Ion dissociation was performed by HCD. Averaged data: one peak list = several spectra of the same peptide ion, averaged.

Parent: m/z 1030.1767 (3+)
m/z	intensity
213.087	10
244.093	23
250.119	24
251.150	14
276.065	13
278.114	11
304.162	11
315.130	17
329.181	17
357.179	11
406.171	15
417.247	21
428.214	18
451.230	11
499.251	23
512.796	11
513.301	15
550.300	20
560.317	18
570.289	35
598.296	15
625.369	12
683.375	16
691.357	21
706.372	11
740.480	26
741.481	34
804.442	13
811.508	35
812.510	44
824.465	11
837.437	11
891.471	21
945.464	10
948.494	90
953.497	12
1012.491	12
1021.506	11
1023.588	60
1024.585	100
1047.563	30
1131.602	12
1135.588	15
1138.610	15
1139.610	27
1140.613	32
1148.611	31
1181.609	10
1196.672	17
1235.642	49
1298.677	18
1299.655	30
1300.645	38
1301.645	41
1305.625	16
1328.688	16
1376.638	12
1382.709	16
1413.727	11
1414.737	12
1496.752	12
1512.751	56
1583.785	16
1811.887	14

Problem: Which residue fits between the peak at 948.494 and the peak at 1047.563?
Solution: Spacing 99.069 -> valine (V), residue mass 99.068.

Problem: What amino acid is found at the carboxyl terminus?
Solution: Arginine (R).

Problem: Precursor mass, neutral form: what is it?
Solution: The neutral mass is 3087.508 Da, from (m/z − 1.00728) × 3.

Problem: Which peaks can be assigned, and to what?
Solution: 250.119: a2, 278.114: b2, 329.181: int(NLT), 406.171: b3, 560.317: y5, 691.357: y6, 804.442: y7, 891.471: y8, 948.494: y9, 1047.563: y10, 1148.611: y11, 1235.642: y12, 1305.625: b11, 1382.709: y13, 1496.752: y14, 1583.785: y15

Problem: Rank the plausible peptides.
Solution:
1. NYQYKDHGSLVSLSNFSTVGSLMGNLTR, 0.99